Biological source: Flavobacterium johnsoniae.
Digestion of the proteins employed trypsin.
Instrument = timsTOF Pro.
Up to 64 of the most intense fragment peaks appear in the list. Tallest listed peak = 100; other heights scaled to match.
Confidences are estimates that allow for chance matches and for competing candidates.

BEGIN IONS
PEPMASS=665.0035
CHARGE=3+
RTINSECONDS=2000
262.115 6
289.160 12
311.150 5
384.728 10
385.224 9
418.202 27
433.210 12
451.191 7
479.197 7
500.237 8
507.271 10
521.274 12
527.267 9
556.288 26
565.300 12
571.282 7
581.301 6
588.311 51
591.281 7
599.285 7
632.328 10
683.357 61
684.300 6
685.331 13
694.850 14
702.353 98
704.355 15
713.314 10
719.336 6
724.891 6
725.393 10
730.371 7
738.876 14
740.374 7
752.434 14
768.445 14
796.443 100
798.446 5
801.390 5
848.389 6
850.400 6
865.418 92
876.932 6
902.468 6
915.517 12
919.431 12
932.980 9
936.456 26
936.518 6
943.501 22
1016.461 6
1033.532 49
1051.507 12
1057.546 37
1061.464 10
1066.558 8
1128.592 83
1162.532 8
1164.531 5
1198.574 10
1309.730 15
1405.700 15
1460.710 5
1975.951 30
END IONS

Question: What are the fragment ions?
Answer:
m/z 289.16: y(2)
m/z 418.20: y(3)
m/z 433.21: y(7) 2+
m/z 556.29: b(11)-NH3 2+
m/z 571.28: y(5)-NH3
m/z 588.31: y(5)
m/z 599.29: y(10) 2+
m/z 683.36: b(7)
m/z 685.33: y(6)-NH3
m/z 694.85: b(13)-NH3 2+
m/z 702.35: y(6)
m/z 738.88: b(14) 2+
m/z 768.45: a(8)
m/z 796.44: b(8)
m/z 848.39: y(7)-NH3
m/z 865.42: y(7)
m/z 915.52: a(9)
m/z 919.43: y(8)-NH3
m/z 932.98: y(16) 2+
m/z 936.46: y(8)
m/z 943.50: b(9)
m/z 1057.55: b(10)
m/z 1128.59: b(11)
m/z 1405.70: b(13)

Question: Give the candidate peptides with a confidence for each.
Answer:
- AGIRNNGIFNAYNAVENR (99%)

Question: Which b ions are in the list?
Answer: b7, b8, b9, b10, b11, b13 and b14.